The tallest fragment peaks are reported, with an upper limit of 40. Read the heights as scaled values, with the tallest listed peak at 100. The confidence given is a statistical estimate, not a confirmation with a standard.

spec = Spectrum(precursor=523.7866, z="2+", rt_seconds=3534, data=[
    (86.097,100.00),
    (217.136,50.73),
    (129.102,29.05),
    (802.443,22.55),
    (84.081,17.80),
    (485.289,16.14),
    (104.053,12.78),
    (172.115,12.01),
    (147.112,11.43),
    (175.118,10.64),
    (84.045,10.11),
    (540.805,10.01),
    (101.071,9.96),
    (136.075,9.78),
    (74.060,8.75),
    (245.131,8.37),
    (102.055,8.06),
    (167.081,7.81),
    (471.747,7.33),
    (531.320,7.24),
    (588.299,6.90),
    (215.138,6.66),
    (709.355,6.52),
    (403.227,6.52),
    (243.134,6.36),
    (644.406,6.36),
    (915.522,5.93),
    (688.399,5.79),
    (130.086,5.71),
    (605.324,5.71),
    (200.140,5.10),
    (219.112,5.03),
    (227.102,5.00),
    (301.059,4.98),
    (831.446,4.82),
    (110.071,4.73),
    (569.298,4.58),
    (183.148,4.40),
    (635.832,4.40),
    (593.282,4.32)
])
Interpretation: MINLQNVSK 99%
Formula: C44H79N13O14S | Monoisotopic mass: 1045.5590 Da | Error: -0.4 ppm | Intensity explained: 60% | Backbone bonds with an ion: 4 of 8 | Taxon: Bacillus atrophaeus | Measured neutral mass: 1045.559 Da
Identified fragments: 84.045 = Imm-Q-NH3 | 84.081 = Imm-K-NH3 | 86.097 = Imm-L/I | 101.071 = Imm-Q | 104.053 = Imm-M | 129.102 = y1-H2O | 130.086 = y1-NH3 | 147.112 = y1 | 217.136 = a2 | 245.131 = b2 | 688.399 = y6 | 802.443 = y7 | 915.522 = y8

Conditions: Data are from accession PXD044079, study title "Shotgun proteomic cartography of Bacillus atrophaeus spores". The biological material was derived from Bacillus atrophaeus ATCC 9372. Sample details: strain: ATCC 9372; material: spores; extract: SDS-PAGE single band, trypsin digest. The protein sample was treated with trypsin for digestion. MS used: Q Exactive HF.